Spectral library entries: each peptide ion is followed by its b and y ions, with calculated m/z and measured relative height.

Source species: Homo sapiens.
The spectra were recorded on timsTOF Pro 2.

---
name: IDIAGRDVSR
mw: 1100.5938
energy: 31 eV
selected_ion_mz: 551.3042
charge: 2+
ions:
  262.151: 69  # y2
  361.219: 100  # y3
  476.246: 69  # y4
  626.362: 39  # b6
  632.347: 60  # y5
  689.369: 55  # y6
  741.389: 54  # b7
  760.406: 66  # y7
  840.457: 43  # b8
  873.490: 87  # y8
  927.489: 42  # b9
  988.517: 27  # y9

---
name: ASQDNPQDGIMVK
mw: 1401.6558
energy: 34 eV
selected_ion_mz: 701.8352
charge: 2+
ions:
  377.222: 25  # y3
  402.162: 51  # b4
  516.205: 67  # b5
  547.327: 45  # y5
  613.258: 31  # b6
  662.354: 41  # y6
  741.316: 23  # b7
  790.413: 47  # y7
  856.343: 43  # b8
  887.466: 100  # y8
  913.365: 43  # b9
  1001.508: 66  # y9
  1026.449: 20  # b10
  1116.535: 50  # y10
  1157.489: 23  # b11
  1244.594: 11  # y11

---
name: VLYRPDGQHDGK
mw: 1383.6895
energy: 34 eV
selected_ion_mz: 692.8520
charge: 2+
ions:
  204.134: 48  # y2
  319.161: 67  # y3
  456.220: 58  # y4
  532.324: 79  # b4
  641.300: 49  # y6
  744.404: 48  # b6
  801.425: 67  # b7
  853.380: 98  # y8
  929.484: 100  # b8
  1009.481: 70  # y9
  1066.543: 74  # b9
  1172.544: 13  # y10
  1181.570: 53  # b10

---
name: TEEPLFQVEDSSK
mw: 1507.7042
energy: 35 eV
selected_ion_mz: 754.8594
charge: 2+
ions:
  231.098: 56  # b2
  360.140: 54  # b3
  436.204: 77  # y4
  457.193: 66  # b4
  565.246: 66  # y5
  570.277: 74  # b5
  664.315: 46  # y6
  717.345: 71  # b6
  792.373: 71  # y7
  845.404: 76  # b7
  939.442: 48  # y8
  944.472: 48  # b8
  1052.526: 26  # y9
  1073.515: 56  # b9
  1149.579: 100  # y10
  1278.621: 49  # y11

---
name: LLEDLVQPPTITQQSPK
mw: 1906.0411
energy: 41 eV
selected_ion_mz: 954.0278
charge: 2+
ions:
  227.175: 20  # b2
  331.198: 16  # y3
  356.218: 18  # b3
  471.245: 19  # b4
  584.329: 35  # b5
  683.397: 28  # b6
  688.362: 11  # y6
  801.446: 15  # y7
  811.456: 100  # b7
  908.509: 15  # b8
  999.547: 7  # y9
  1096.600: 49  # y10
  1219.693: 13  # b11
  1224.658: 23  # y11
  1320.741: 15  # b12
  1323.727: 16  # y12
  1663.890: 11  # b15

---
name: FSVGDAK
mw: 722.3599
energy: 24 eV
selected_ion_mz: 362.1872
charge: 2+
ions:
  218.150: 44  # y2
  235.108: 17  # b2
  333.177: 44  # y3
  390.198: 31  # y4
  391.198: 22  # b4
  489.267: 86  # y5
  576.299: 100  # y6
  577.262: 19  # b6

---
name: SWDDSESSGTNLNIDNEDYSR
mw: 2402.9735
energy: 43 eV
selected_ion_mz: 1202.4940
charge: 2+
ions:
  504.173: 87  # b4
  540.241: 49  # y4
  669.284: 70  # y5
  720.247: 12  # b6
  783.327: 51  # y6
  898.354: 100  # y7
  1011.438: 75  # y8
  1052.380: 33  # b10
  1125.481: 28  # y9
  1166.423: 12  # b11
  1238.565: 48  # y10
  1279.507: 51  # b12
  1352.608: 31  # y11
  1506.634: 30  # b14
  1597.709: 48  # y14